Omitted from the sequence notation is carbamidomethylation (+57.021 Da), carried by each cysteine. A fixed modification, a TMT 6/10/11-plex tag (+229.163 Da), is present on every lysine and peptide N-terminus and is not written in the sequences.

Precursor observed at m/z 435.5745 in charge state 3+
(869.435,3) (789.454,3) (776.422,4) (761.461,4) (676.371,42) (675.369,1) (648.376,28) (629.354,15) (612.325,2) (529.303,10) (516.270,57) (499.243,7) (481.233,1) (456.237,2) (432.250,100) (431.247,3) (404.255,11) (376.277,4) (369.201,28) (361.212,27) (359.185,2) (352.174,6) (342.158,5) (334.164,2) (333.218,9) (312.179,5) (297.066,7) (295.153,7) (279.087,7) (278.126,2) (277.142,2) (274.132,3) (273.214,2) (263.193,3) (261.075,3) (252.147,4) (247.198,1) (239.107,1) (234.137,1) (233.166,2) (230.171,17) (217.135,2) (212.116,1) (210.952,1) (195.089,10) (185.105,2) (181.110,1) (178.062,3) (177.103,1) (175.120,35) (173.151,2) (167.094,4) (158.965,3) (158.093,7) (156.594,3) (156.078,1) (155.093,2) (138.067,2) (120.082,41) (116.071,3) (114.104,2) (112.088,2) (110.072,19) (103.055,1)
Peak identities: y1 +R (175.120); y2 +H (312.179); y2^2+ (156.594); y3 +G (369.201); y3^2+ (185.105); y4 +F (516.270); y5 +I (629.354); y6 +F (776.422); b1 +M (361.212); b2 +A (432.250); b3 +P (529.303); b4 +F (676.371); b5 +I (789.454); y1-17 (158.093); y2-17 (295.153); y3-17 (352.174); y4-17 (499.243); y5-17 (612.325); a1 (333.218); a2 (404.255); a4 (648.376); a5 (761.461); internal-GH-28 (167.094); internal-GH (195.089); internal-FGH (342.158); immonium H (110.072); immonium R-17 (112.088); immonium F (120.082); tag ion (230.171)
Leading candidate: MAPFIFGHR (99%)
Calculated mass: 1303.7062 Da
Intensity explained: 86%
Bonds covered: 8 of 8
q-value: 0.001
Protein match: Small ribosomal subunit protein uS2 (rpsB, Q0KA16)
Location: 26-34
Neutral mass: 1303.702 Da

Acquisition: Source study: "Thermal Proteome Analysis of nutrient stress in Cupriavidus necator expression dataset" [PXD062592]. Derived from Cupriavidus necator H16. Sample details: strain: H16; material: cells. Digestion was done with trypsin. The instrument in this experiment was Q Exactive. Fragments with a clear isotope pattern were recalculated as singly charged ions.